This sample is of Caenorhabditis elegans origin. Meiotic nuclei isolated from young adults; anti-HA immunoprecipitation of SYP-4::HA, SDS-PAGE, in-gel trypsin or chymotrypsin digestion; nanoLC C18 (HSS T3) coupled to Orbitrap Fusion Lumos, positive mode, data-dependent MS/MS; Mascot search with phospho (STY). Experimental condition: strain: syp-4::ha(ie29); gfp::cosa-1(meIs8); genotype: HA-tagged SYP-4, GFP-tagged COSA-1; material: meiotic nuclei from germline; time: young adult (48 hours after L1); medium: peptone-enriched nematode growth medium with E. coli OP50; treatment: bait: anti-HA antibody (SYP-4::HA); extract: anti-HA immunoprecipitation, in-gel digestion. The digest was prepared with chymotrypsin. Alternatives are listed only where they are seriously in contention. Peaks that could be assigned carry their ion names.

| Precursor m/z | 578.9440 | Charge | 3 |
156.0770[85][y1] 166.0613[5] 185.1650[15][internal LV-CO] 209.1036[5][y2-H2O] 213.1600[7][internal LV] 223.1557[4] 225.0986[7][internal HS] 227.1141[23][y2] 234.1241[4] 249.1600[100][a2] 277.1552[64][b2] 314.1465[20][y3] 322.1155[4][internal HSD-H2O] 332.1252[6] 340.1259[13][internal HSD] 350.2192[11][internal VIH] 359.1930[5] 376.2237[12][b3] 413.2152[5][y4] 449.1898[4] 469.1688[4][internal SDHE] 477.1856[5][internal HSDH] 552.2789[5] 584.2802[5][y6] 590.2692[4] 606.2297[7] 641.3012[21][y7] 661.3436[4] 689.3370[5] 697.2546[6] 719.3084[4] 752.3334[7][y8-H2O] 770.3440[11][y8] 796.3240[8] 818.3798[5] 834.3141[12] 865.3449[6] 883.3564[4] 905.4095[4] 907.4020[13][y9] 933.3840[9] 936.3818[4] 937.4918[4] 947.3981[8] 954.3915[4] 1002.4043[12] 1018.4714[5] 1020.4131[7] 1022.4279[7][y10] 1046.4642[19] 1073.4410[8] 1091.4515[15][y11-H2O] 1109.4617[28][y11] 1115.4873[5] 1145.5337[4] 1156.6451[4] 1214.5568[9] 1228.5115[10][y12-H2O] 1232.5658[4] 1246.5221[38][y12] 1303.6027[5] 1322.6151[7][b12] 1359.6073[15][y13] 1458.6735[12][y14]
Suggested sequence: YLVIHSDHEGGNVSAH
ID confidence: confident
Modified residues: none | Chemical formula: C75H111N23O25 | Calculated mass: 1733.8121 Da | Cleavages seen: 13 of 15 | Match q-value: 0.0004 | Taxon: Caenorhabditis elegans | Order not fixed by the main ion series: Y1-L2, G11-N12